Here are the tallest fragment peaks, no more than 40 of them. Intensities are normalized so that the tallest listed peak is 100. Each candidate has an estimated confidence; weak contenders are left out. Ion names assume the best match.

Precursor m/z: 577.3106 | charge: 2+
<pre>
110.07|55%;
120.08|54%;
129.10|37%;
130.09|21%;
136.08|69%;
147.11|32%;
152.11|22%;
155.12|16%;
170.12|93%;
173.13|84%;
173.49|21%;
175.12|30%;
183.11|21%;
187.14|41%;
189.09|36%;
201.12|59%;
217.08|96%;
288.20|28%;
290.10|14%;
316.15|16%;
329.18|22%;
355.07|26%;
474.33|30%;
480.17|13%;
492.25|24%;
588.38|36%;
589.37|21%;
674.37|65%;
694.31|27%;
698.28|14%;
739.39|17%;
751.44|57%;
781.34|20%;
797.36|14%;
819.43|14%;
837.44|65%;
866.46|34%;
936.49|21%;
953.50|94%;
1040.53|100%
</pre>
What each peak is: y1-H2O 129.10, y1-NH3 130.09, Imm-Y 136.08, y1 147.11, a2 173.13, b2-H2O 183.11, b2 201.12, int(SSD) 290.10, int(NK(+86.04)) 329.18, y3 474.33, int(SDYN) 480.17, int(YNK(+86.04)) 492.25, y4 588.38, y5 751.44, y7 953.50, y8 1040.53
Peptide matches: {"LSSDYNK(+86.04)LK": "90%"}
Modified residues: hydroxyisobutyrylation on K7 | Monoisotopic mass: 1152.6027 Da | Bonds covered: 6 of 8 | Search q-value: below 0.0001 | Order not shown by the fragments: S3-D4, K7-L8

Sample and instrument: The specimen is from Mus musculus. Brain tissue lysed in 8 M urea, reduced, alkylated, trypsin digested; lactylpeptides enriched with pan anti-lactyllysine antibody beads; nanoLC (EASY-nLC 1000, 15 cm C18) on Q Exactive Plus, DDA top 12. Proteolytic enzyme: trypsin. The measurements used Q Exactive Plus as the mass spectrometer and HCD for fragmentation.